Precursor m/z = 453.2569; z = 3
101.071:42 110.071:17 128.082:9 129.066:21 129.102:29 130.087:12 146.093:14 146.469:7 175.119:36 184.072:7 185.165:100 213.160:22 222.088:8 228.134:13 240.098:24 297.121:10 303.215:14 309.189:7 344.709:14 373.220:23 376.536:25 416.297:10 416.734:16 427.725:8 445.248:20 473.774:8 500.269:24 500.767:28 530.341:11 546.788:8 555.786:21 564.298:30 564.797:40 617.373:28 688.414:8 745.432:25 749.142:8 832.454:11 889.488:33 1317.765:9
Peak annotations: 175.119 -> y1 +R, 303.215 -> y2 +K, 416.297 -> y3 +L, 530.341 -> y4 +N, 617.373 -> y5 +S, 309.189 -> y5^2, 688.414 -> y6 +A, 344.709 -> y6^2, 745.432 -> y7 +G, 373.220 -> y7^2, 416.734 -> y8^2 +S, 889.488 -> y9 +G, 445.248 -> y9^2, 213.160 -> b2 +LV, 500.269 -> y10-18^2, 500.767 -> y10-17^2, 564.298 -> y11-18^2, 564.797 -> y11-17^2, 185.165 -> a2, 129.066 -> int GA, 228.134 -> int VQ, 101.071 -> immonium Q
Peptide call: LVQQGSGASNLKR (firm)
Calculated mass: 1356.7474 Da
Precursor neutral mass: 1356.749 Da
Order not fixed by the main ion series: L1-V2

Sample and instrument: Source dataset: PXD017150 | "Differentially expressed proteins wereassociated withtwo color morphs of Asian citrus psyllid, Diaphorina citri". This sample is of Diaphorina citri origin. Cleavage enzyme: trypsin. What were the spectra measured on? Q Exactive.